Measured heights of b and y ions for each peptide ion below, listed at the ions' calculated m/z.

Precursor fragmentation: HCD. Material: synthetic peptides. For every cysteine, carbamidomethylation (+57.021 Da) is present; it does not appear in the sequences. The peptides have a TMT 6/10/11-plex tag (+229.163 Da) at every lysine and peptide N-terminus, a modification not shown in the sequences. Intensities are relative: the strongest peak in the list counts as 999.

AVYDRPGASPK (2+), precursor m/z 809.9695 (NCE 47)
301.207(999) <b1> / 376.276(210) <y1> / 400.276(729) <b2> /
471.290(100) <y7²⁺> / 473.328(629) <y2> / 560.361(140) <y3> /
563.339(210) <b3> / 678.366(579) <b4> / 688.419(60) <y5> /
785.472(340) <y6> / 834.467(50) <b5> / 941.573(70) <y7>

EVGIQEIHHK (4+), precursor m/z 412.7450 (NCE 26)
257.171(40) <y2²⁺> / 325.700(160) <y3²⁺> / 340.864(20) <y6³⁺> /
359.213(100) <b1> / 376.276(110) <y1> / 378.559(20) <y7³⁺> /
382.242(80) <y4²⁺> / 446.764(210) <y5²⁺> / 458.281(110) <b2> /
510.793(569) <y6²⁺> / 513.335(180) <y2> / 515.303(999) <b3> /
567.335(60) <y7²⁺> / 595.846(50) <y8²⁺> / 628.387(140) <b4> /
650.394(40) <y3>

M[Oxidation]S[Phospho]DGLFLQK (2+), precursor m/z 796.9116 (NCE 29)
376.276(669) <y1> / 377.206(170) <b1> / 504.334(380) <y2> /
544.204(140) <b2> / 617.418(340) <y3> / 659.231(450) <b3> /
764.487(260) <y4> / 829.336(90) <b5> / 934.592(999) <y6> /
976.405(90) <b6> / 1049.619(380) <y7> / 1217.547(100) <b8>